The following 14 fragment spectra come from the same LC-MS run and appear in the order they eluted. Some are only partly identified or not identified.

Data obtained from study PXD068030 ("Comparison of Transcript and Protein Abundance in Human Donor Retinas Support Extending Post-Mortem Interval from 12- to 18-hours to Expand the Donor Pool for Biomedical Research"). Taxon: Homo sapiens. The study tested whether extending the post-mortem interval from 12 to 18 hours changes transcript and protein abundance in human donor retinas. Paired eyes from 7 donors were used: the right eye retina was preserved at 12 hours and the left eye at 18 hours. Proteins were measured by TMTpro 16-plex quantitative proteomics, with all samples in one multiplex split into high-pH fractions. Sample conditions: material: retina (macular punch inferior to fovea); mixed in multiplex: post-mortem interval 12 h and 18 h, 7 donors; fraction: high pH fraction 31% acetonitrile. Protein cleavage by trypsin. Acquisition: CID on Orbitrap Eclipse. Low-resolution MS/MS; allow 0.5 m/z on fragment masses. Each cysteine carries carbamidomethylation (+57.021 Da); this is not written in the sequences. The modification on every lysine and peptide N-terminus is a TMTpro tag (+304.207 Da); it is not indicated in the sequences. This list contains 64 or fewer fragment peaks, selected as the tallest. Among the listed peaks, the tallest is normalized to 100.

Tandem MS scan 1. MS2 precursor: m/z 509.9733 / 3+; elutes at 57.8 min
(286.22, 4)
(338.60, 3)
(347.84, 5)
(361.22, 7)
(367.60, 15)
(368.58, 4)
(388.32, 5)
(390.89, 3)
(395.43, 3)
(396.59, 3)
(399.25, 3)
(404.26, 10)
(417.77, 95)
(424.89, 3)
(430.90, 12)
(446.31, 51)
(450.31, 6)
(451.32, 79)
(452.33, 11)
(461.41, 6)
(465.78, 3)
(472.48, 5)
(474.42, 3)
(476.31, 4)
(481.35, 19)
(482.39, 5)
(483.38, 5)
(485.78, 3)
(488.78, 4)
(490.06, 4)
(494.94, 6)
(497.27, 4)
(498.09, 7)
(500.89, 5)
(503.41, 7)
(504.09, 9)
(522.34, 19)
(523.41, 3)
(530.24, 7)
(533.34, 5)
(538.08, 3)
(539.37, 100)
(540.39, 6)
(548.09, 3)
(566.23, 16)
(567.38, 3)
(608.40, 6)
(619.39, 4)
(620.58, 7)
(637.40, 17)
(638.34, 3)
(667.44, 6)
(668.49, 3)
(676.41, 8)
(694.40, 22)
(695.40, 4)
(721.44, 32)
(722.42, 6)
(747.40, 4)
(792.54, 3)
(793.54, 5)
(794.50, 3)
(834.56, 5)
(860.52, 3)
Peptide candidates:
- TAMLLGDAK 0.99
Share of listed intensity explained: 65% | Backbone bonds with an ion: 6 of 8 | Protein: NAD(P) transhydrogenase, mitochondrial (NNT, Q13423) | Specificity: one end was not made by the enzyme
Assigned peaks: 451.32 = y1; 522.34 = y2; 637.40 = y3; 694.40 = y4; 404.26 = y5²⁺; 608.40 = b3; 721.44 = b4; 834.56 = b5; 417.77 = b5²⁺; 446.31 = b6²⁺; 539.37 = b8²⁺; 619.39 = y3-H2O; 452.33 = y1+i; 523.41 = y2+i; 638.34 = y3+i; 695.40 = y4+i; 722.42 = b4+i

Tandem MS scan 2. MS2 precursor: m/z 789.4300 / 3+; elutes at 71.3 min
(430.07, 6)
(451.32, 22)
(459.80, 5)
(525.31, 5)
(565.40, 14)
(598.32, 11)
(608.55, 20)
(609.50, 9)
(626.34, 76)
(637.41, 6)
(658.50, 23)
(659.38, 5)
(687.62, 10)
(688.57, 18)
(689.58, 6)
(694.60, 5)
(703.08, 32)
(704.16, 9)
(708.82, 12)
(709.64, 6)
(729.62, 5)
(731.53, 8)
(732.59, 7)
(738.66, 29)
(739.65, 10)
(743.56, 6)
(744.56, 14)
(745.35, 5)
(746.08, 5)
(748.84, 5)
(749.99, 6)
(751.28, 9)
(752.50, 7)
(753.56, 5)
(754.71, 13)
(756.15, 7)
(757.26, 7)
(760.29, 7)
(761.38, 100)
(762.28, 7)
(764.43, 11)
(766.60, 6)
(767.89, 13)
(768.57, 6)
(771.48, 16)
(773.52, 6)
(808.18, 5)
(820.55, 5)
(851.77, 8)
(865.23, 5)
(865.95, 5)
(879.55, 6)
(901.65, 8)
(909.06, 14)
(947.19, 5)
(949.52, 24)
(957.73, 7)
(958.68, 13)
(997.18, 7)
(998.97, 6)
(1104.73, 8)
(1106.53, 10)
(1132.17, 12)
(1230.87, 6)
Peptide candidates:
- HFN[Deamidated]ALGGWGELQNSVK 0.80
Assigned peaks: 451.32 = y1; 637.41 = y3; 751.28 = y4; 879.55 = y5; 687.62 = b10²⁺; 744.56 = b11²⁺; 909.06 = b14²⁺; 958.68 = b15²⁺; 949.52 = b15-H2O²⁺

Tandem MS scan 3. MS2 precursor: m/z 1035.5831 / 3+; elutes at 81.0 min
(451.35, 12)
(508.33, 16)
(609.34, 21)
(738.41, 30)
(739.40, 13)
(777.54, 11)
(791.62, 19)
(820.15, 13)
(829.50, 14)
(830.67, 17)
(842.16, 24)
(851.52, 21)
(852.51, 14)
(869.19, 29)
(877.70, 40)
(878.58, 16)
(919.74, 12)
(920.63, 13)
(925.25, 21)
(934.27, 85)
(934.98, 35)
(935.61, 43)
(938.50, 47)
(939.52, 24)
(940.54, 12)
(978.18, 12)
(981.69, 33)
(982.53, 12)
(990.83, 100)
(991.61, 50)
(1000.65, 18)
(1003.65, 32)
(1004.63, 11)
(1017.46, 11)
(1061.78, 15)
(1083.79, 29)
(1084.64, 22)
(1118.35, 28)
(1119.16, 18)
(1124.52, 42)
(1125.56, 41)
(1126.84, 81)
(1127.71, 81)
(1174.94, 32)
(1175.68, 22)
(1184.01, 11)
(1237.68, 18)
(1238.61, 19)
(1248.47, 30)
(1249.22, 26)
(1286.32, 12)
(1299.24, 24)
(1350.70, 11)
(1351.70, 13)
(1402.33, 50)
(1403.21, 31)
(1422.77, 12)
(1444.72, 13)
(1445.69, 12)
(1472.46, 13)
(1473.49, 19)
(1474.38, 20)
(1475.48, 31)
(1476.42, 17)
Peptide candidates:
- TQPVVLGTASADHTALLWSIETGK with an M+1 precursor 0.98
Share of listed intensity explained: 46% | Backbone bonds with an ion: 13 of 23 | Protein: WD repeat-containing protein 37 (WDR37, Q9Y2I8)
Assigned peaks: 451.35 = y1; 508.33 = y2; 609.34 = y3; 738.41 = y4; 851.52 = y5; 938.50 = y6; 1124.52 = y7; 1237.68 = y8; 1350.70 = y9; 830.67 = y12²⁺; 829.50 = b5; 1444.72 = b12; 791.62 = b13²⁺; 842.16 = b14²⁺; 877.70 = b15²⁺; 934.27 = b16²⁺; 990.83 = b17²⁺; 1083.79 = b18²⁺; 1126.84 = b19²⁺; 1184.01 = b20²⁺; 1248.47 = b21²⁺; 981.69 = b17-H2O²⁺ or b7-H2O; 739.40 = y4+i; 852.51 = y5+i; 939.52 = y6+i; 1445.69 = b12+i

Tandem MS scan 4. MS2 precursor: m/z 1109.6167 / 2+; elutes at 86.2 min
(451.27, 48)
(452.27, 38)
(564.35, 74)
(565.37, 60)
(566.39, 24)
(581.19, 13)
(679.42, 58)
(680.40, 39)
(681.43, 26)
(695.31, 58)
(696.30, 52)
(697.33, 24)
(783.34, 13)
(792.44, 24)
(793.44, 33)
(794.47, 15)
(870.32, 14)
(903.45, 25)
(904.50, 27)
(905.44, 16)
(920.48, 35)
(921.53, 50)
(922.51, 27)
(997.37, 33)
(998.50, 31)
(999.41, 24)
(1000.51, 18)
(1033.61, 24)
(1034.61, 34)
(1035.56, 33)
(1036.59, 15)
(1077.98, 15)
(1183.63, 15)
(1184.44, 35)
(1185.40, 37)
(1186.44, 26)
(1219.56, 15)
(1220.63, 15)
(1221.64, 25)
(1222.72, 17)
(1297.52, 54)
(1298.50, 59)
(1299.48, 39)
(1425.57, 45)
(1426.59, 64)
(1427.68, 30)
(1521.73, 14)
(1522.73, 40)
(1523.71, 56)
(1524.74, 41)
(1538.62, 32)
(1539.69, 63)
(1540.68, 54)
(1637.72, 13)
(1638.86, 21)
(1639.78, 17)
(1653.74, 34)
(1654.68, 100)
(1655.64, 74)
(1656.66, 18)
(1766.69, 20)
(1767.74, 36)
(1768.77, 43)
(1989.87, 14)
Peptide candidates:
- FQ[Deamidated]DSSQWLQIDLK with an M+1 precursor 0.85
Share of listed intensity explained: 25% | Backbone bonds with an ion: 10 of 12 | Protein: Retinoschisin (RS1, O15537)
Assigned peaks: 451.27 = y1; 564.35 = y2; 679.42 = y3; 792.44 = y4; 920.48 = y5; 1033.61 = y6; 1219.56 = y7; 581.19 = b2; 783.34 = b4; 870.32 = b5; 1184.44 = b7; 1297.52 = b8; 1425.57 = b9; 1538.62 = b10; 1653.74 = b11; 903.45 = y5-NH3; 1521.73 = y10 or b10-NH3

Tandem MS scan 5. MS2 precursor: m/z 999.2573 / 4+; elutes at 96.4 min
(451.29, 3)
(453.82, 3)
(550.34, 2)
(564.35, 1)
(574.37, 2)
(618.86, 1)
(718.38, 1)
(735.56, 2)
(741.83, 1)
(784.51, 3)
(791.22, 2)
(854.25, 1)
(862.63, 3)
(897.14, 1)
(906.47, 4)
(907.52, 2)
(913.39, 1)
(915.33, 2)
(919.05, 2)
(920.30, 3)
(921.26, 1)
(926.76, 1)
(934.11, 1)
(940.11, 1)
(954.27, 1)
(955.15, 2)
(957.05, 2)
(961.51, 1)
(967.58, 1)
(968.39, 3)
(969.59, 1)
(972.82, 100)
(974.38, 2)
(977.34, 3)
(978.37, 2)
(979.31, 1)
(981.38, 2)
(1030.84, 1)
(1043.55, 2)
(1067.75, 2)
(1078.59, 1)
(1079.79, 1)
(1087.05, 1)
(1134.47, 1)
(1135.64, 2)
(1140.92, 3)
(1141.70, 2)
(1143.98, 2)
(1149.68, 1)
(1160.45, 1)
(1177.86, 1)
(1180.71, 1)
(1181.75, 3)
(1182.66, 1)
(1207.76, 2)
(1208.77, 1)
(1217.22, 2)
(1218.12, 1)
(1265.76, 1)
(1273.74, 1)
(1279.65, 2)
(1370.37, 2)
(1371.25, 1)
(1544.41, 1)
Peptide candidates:
- VGLPIGQGGFGCIYLADMNSSESVGSDAPCVVK with an M+1 precursor 0.90
Share of listed intensity explained: 11% | Backbone bonds with an ion: 6 of 32 | Protein: Serine/threonine-protein kinase VRK1 (VRK1, Q99986)
Assigned peaks: 451.29 = y1; 550.34 = y2; 906.47 = y5; 453.82 = y5²⁺; 920.30 = y15²⁺; 1135.64 = y19²⁺; 784.51 = b5; 862.63 = b14²⁺; 907.52 = y5+i

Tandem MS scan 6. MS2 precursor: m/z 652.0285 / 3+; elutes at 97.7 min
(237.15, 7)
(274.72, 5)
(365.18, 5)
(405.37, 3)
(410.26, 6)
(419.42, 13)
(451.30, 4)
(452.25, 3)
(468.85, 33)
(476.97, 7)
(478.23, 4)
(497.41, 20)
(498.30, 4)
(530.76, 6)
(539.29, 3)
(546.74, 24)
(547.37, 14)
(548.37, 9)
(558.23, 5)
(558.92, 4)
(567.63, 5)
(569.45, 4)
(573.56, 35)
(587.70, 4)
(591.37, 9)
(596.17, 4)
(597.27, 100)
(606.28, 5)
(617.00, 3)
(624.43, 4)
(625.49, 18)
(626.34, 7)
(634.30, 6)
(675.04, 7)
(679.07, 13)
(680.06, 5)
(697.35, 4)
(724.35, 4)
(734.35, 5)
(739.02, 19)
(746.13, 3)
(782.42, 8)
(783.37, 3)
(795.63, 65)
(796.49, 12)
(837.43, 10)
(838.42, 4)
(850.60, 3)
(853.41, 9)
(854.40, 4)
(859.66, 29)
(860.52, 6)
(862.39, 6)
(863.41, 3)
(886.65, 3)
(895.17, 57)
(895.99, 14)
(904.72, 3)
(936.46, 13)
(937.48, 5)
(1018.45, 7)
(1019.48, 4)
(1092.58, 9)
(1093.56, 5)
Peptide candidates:
- FANSLVGVQQQLQAF 0.90
Share of listed intensity explained: 49% | Backbone bonds with an ion: 11 of 14 | Protein: Spectrin beta chain, non-erythrocytic 1 (SPTBN1, Q01082) | Specificity: one end was not made by the enzyme
Assigned peaks: 237.15 = y2; 365.18 = y3; 478.23 = y4; 606.28 = y5; 734.35 = y6; 862.39 = y7; 1018.45 = y9; 724.35 = b4; 837.43 = b5; 419.42 = b5²⁺; 936.46 = b6; 468.85 = b6²⁺; 497.41 = b7²⁺; 1092.58 = b8; 546.74 = b8²⁺; 739.02 = b11²⁺; 795.63 = b12²⁺; 859.66 = b13²⁺; 895.17 = b14²⁺; 838.42 = b5+i; 863.41 = y7+i; 937.48 = b6+i; 1019.48 = y9+i; 1093.56 = b8+i

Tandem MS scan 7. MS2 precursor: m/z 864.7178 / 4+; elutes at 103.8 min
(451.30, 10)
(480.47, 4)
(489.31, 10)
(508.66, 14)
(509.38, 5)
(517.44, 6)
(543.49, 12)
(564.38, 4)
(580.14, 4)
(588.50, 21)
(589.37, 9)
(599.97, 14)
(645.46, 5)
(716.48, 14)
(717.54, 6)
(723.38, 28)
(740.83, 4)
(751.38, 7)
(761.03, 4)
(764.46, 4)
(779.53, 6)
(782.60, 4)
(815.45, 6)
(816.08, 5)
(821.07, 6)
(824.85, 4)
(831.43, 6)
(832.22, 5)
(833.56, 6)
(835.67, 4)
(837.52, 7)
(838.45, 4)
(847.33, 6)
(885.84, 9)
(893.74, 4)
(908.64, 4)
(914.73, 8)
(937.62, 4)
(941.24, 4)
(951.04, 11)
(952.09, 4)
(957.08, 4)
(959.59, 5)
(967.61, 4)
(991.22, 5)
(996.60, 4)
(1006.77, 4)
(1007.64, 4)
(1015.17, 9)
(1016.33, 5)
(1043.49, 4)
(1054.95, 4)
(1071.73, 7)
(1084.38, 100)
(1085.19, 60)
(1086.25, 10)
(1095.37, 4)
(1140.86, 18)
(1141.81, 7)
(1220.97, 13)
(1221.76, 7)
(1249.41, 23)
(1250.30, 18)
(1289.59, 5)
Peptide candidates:
- AIVQDQGCLPGLILFMDHPNPPVVHSALL 0.90
Share of listed intensity explained: 43% | Backbone bonds with an ion: 9 of 28 | Protein: Armadillo repeat-containing protein 1 (ARMC1, Q9NVT9) | Specificity: one end was not made by the enzyme
Assigned peaks: 837.52 = y15²⁺; 1084.38 = y20²⁺; 723.38 = y20³⁺; 1140.86 = y21²⁺; 1220.97 = y22²⁺; 1249.41 = y23²⁺; 489.31 = b2; 588.50 = b3; 716.48 = b4; 831.43 = b5; 959.59 = b6; 1289.59 = b9; 589.37 = b3+i; 717.54 = b4+i

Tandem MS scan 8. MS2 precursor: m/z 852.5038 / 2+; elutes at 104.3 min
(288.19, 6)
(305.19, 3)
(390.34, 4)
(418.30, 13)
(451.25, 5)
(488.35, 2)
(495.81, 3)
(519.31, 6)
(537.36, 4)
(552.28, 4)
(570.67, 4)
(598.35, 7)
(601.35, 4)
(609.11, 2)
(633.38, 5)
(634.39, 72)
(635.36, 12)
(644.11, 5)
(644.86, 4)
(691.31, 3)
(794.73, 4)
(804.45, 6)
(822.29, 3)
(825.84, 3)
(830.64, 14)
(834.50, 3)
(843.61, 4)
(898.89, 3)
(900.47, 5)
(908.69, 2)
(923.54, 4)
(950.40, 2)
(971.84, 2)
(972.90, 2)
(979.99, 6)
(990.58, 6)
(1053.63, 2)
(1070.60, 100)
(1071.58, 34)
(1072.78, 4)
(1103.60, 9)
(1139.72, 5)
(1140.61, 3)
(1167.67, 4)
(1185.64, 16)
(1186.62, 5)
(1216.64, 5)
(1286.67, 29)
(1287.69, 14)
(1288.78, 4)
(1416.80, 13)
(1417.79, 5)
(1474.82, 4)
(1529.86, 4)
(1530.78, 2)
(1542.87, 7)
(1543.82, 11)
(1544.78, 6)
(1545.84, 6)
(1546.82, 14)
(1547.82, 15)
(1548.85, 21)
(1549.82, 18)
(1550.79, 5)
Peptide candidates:
- LTN[Deamidated]GIWILAELR 0.98
Share of listed intensity explained: 62% | Backbone bonds with an ion: 10 of 11 | Protein: AP-2 complex subunit beta (AP2B1, P63010)
Assigned peaks: 288.19 = y2; 488.35 = y4; 601.35 = y5; 900.47 = y7; 1070.60 = y9; 1185.64 = y10; 1286.67 = y11; 418.30 = b1; 519.31 = b2; 634.39 = b3; 691.31 = b4; 804.45 = b5; 990.58 = b6; 1103.60 = b7; 1216.64 = b8; 1416.80 = b10; 1529.86 = b11; 1053.63 = y9-NH3; 1167.67 = y10-H2O; 390.34 = a1; 843.61 = p-H2O²⁺; 635.36 = b3+i; 1071.58 = y9+i; 1186.62 = y10+i; 1417.79 = b10+i; 1530.78 = b11+i

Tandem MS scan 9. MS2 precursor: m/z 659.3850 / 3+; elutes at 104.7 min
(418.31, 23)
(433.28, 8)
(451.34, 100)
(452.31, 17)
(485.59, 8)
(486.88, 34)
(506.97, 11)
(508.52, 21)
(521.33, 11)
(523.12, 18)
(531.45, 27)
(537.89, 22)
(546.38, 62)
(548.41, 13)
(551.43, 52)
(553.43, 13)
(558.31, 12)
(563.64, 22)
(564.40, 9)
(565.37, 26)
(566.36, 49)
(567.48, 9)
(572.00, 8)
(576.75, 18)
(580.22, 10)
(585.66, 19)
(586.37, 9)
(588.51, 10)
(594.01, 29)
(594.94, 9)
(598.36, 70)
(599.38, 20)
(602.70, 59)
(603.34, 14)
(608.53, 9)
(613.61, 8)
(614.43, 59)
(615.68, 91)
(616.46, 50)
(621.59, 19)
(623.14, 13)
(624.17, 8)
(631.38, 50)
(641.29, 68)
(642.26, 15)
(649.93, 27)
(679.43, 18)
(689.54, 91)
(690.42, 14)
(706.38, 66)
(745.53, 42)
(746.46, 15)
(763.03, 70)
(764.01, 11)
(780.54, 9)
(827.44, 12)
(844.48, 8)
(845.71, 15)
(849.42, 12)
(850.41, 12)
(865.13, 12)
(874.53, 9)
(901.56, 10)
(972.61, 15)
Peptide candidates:
- LIALDAAEEFFK with an M+1 precursor 0.99
Share of listed intensity explained: 37% | Backbone bonds with an ion: 8 of 11 | Protein: Melanoregulin (MREG, Q8N565)
Assigned peaks: 451.34 = y1; 598.36 = y2; 745.53 = y3; 874.53 = y4; 537.89 = y6²⁺; 418.31 = b1; 531.45 = b2; 901.56 = b6; 972.61 = b7; 486.88 = b7²⁺; 551.43 = b8²⁺; 689.54 = b10²⁺; 763.03 = b11²⁺; 433.28 = y1-H2O; 452.31 = y1+i; 599.38 = y2+i; 746.46 = y3+i

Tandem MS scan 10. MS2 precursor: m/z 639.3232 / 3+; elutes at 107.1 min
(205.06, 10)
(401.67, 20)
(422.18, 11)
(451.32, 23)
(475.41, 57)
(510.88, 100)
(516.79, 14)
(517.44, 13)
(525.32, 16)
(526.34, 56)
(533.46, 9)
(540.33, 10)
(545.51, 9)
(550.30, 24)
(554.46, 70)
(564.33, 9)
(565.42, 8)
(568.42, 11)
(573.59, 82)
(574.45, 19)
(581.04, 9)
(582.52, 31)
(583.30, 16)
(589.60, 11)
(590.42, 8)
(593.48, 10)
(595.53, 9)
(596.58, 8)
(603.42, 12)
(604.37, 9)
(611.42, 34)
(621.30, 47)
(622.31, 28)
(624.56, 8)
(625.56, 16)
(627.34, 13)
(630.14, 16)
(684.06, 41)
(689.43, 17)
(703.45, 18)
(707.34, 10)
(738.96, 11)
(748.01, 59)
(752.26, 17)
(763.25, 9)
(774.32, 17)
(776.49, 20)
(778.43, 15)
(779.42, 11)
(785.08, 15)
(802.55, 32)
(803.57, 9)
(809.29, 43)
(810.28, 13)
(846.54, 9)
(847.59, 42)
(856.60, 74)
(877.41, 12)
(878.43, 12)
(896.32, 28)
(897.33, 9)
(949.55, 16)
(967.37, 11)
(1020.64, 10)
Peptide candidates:
- GLTLLFASGDSGAGCW 0.90
Share of listed intensity explained: 45% | Backbone bonds with an ion: 11 of 15 | Protein: Tripeptidyl-peptidase 1 (TPP1, O14773) | Specificity: one end was not made by the enzyme
Assigned peaks: 205.06 = y1; 422.18 = y3; 550.30 = y5; 752.26 = y7; 809.29 = y8; 896.32 = y9; 967.37 = y10; 475.41 = b2; 689.43 = b4; 802.55 = b5; 949.55 = b6; 1020.64 = b7; 554.46 = b8²⁺; 684.06 = b11²⁺; 748.01 = b13²⁺; 776.49 = b14²⁺; 856.60 = b15²⁺; 545.51 = b8-H2O²⁺; 703.45 = b12-H2O²⁺; 738.96 = b13-H2O²⁺; 847.59 = b15-H2O²⁺; 803.57 = b5+i; 810.28 = y8+i; 897.33 = y9+i

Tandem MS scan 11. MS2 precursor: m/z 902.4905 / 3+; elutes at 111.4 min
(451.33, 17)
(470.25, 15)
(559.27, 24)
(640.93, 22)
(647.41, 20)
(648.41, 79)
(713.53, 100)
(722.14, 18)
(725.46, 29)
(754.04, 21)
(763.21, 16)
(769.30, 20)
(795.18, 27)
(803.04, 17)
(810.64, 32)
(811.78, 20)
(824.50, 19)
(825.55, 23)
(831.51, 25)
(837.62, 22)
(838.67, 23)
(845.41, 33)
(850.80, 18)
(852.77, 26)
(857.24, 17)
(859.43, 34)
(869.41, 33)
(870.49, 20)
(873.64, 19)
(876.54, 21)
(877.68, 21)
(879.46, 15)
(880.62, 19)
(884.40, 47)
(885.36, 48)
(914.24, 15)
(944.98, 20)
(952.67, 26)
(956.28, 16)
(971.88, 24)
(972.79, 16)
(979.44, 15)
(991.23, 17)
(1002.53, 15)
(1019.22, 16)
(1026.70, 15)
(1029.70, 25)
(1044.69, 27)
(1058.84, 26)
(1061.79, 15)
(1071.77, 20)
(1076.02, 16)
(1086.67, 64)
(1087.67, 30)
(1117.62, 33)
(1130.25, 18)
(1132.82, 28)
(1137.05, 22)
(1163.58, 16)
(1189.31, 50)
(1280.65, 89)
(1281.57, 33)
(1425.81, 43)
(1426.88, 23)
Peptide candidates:
- VMIPQDEYPEIN[Deamidated]FVGLLIGPR 0.85
Share of listed intensity explained: 47% | Backbone bonds with an ion: 12 of 20 | Protein: Splicing factor 1 (SF1, Q15637)
Assigned peaks: 725.46 = y7; 824.50 = y8; 1086.67 = y10; 1425.81 = y13; 713.53 = y13²⁺; 795.18 = y14²⁺; 859.43 = y15²⁺; 1029.70 = y18²⁺; 648.41 = b3; 873.64 = b5; 1117.62 = b7; 1280.65 = b8; 754.04 = b10²⁺; 810.64 = b11²⁺; 991.23 = b14²⁺; 1076.02 = b16²⁺; 1132.82 = b17²⁺; 1189.31 = b18²⁺; 1087.67 = y10+i; 1281.57 = b8+i; 1426.88 = y13+i

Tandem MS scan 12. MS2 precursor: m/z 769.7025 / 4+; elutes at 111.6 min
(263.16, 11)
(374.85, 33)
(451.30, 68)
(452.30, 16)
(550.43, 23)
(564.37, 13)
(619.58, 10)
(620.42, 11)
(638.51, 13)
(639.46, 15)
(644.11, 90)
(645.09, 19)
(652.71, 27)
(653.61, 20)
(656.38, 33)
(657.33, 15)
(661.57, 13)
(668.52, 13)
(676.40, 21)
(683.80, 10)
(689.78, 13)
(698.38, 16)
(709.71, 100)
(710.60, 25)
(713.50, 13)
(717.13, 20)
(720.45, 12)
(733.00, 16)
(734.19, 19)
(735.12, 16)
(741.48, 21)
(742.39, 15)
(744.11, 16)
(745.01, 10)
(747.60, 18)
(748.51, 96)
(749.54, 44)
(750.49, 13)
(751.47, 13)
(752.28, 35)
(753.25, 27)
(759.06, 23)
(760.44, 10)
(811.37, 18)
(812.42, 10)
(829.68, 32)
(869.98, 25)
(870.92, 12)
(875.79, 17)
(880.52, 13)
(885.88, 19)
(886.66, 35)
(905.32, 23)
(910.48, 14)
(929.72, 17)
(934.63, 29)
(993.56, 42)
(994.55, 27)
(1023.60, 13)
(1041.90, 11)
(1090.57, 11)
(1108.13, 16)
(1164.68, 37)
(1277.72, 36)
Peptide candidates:
- IADFELPTIIVPEQTIEIPSIK with an M+1 precursor 0.80
- IADFELPTIIVPEQ[Deamidated]TIEIPSIK 0.05
Protein: Apolipoprotein B-100 (APOB, P04114)
Assigned peaks (first sequence): 451.30 = y1; 564.37 = y2; 748.51 = y4; 374.85 = y4²⁺; 829.68 = y12²⁺; 1041.90 = y16²⁺; 751.47 = b4; 880.52 = b5; 993.56 = b6; 1090.57 = b7; 709.71 = b10²⁺; 759.06 = b11²⁺; 452.30 = y1+i; 749.54 = y4+i; 994.55 = b6+i

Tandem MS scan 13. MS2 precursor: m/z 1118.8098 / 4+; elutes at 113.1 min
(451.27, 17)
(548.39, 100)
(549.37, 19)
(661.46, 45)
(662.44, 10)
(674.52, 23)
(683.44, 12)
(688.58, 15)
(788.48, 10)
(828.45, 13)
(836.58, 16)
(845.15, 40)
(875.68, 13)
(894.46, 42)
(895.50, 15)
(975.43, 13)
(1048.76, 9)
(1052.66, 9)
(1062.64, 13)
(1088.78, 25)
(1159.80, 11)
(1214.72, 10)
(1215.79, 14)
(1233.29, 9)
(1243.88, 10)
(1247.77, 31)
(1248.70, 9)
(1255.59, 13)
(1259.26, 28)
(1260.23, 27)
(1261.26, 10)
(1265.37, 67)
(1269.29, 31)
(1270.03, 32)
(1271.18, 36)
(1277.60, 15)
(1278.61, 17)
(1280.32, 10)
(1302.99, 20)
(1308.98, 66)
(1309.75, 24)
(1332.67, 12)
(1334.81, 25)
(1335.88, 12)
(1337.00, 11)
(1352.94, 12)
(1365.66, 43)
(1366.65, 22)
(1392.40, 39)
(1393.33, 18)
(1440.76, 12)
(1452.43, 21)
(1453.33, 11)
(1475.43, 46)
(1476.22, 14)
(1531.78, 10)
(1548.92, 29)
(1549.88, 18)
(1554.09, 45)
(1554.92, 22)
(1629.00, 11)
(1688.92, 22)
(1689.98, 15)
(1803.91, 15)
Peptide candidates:
- QAFDQPADTSPLLDPNSWSDTMNIFCPQDTIIPK with an M+1 precursor 0.90
Share of listed intensity explained: 48% | Backbone bonds with an ion: 13 of 33 | Protein: Sterile alpha motif domain-containing protein 7 (SAMD7, Q7Z3H4)
Assigned peaks: 451.27 = y1; 548.39 = y2; 661.46 = y3; 875.68 = y5; 1215.79 = y8; 688.58 = y9²⁺; 1334.81 = y20²⁺; 1392.40 = y21²⁺; 1554.09 = y24²⁺; 894.46 = b5; 1062.64 = b7; 1278.61 = b9; 1365.66 = b10; 683.44 = b10²⁺; 1688.92 = b13; 845.15 = b13²⁺; 1803.91 = b14; 1475.43 = b24²⁺; 1548.92 = b25²⁺; 1629.00 = b26²⁺; 549.37 = y2+i; 662.44 = y3+i; 895.50 = b5+i; 1366.65 = b10+i; 1689.98 = b13+i

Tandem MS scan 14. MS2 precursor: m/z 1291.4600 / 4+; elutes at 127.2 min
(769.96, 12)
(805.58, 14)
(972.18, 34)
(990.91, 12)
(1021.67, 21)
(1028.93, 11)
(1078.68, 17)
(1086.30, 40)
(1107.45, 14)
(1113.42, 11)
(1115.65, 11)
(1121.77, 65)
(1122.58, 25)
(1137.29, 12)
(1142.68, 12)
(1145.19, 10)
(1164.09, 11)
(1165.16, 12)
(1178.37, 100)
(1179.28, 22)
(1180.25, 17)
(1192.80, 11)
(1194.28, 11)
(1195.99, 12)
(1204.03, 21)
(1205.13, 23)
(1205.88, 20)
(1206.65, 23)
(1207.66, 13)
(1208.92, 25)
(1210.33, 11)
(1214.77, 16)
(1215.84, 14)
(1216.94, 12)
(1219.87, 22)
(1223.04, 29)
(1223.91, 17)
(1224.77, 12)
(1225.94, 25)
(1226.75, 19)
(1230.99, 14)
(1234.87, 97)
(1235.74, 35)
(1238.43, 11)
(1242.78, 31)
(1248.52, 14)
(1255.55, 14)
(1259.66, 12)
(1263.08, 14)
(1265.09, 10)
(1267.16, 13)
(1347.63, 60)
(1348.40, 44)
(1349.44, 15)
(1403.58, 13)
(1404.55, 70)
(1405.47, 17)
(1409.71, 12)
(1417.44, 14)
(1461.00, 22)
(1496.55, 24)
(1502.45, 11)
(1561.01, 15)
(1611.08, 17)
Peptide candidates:
- LNLIHSEISNLAGFEVEAIINPTNADIDLKDDLGNTLEK with an M+1 precursor 0.75
Assigned peaks: 1078.68 = y7; 1347.63 = y19²⁺; 1404.55 = y20²⁺; 1461.00 = y21²⁺; 1496.55 = y22²⁺; 1561.01 = y23²⁺; 1208.92 = y28³⁺; 769.96 = b11²⁺; 805.58 = b12²⁺; 972.18 = b15²⁺; 1021.67 = b16²⁺; 1086.30 = b17²⁺; 1121.77 = b18²⁺; 1178.37 = b19²⁺; 1234.87 = b20²⁺; 1206.65 = b8-H2O; 1207.66 = b8-H2O+i